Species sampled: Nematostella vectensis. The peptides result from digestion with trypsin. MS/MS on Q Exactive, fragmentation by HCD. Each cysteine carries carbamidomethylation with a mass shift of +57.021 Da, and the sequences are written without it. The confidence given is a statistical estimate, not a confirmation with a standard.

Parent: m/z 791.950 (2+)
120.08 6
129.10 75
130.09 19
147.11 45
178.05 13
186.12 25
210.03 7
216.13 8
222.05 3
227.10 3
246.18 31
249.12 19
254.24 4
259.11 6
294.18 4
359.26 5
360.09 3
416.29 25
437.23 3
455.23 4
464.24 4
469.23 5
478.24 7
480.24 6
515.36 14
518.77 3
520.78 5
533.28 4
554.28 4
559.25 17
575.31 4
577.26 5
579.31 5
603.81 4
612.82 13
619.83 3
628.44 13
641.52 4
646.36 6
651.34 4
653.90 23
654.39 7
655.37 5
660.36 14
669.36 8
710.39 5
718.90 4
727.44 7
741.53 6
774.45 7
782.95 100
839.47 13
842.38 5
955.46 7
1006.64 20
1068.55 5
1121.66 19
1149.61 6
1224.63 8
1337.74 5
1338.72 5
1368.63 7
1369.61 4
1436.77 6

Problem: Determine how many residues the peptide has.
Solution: 14 residues long.

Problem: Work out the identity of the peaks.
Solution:
120.08 → immonium F
129.10 → y1-H2O
130.09 → y1-NH3
147.11 → y1
186.12 → GK internal
246.18 → y2
249.12 → a2
259.11 → b2-H2O
359.26 → y3
416.29 → y4
469.23 → b8-H2O^2+
478.24 → b8^2+
515.36 → y5
559.25 → b5-H2O
575.31 → b10-H2O^2+
577.26 → b5
603.81 → b11-H2O^2+
612.82 → b11^2+
628.44 → y6
653.90 → y12^2+
660.36 → b12-H2O^2+
669.36 → b12^2+
710.39 → b13-NH3^2+
718.90 → b13^2+
727.44 → y13^2+
741.53 → y7
782.95 → parent-H2O^2+
842.38 → b7
955.46 → b8
1006.64 → y9
1068.55 → b9
1121.66 → y10
1149.61 → b10-H2O
1224.63 → b11
1337.74 → b12

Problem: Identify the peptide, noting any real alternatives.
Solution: EFGKDHQIIVGLVK, 99%

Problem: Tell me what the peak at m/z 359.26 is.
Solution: Ion y3 is the peak at m/z 359.26: the last 3 residues (LVK), charge 1+.

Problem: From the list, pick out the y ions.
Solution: y1, y2, y3, y4, y5, y6, y7, y9, y10, y12 and y13.